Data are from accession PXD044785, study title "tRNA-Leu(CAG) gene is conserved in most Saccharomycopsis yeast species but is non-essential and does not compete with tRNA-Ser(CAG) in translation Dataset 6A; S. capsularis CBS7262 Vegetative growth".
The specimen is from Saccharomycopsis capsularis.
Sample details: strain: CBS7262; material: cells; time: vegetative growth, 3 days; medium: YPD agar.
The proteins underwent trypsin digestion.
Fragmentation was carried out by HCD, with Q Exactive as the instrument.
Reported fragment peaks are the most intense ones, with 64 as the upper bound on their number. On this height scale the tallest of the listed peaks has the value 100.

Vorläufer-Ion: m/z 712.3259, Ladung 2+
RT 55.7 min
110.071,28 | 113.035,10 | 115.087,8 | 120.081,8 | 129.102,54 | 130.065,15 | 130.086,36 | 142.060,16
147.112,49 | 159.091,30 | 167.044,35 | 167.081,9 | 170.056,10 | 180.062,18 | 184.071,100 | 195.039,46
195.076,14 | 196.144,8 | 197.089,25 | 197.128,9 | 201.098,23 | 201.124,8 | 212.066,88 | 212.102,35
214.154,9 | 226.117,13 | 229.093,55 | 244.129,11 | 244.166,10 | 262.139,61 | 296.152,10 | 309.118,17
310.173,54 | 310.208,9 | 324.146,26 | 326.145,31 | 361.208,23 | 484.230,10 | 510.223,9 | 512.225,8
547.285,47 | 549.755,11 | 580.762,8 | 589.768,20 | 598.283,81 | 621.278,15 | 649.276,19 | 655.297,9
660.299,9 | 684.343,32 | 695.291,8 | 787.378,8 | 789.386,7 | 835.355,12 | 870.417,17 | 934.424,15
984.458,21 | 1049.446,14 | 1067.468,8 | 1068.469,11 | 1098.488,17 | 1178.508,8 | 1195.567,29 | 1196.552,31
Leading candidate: NNPNNWHWVDK
Estimated confidence: high, 99%
Not ruled out: none found
Modifications: none
Elemental formula: C64H86N20O18
Theoretical neutral mass: 1422.6429 Da
Explained intensity: 58%
Neutral mass: 1422.637 Da
Annotated peaks:
110.071  H immonium
129.102  y1-H2O
130.086  y1-NH3
147.112  y1
159.091  W immonium
201.098  a2
212.066  b2-NH3
212.102  int NP
229.093  b2
244.129  y2-H2O
262.139  y2
296.152  int WH-CO
309.118  b3-NH3
324.146  int WH
326.145  b3
361.208  y3
510.223  int WHW
512.225  int PNNW
547.285  y4
549.755  y8^2+
589.768  y9-NH3^2+
598.283  y9^2+
655.297  y10^2+
684.343  y5
835.355  int PNNWHW
870.417  y6
984.458  y7
1195.567  y9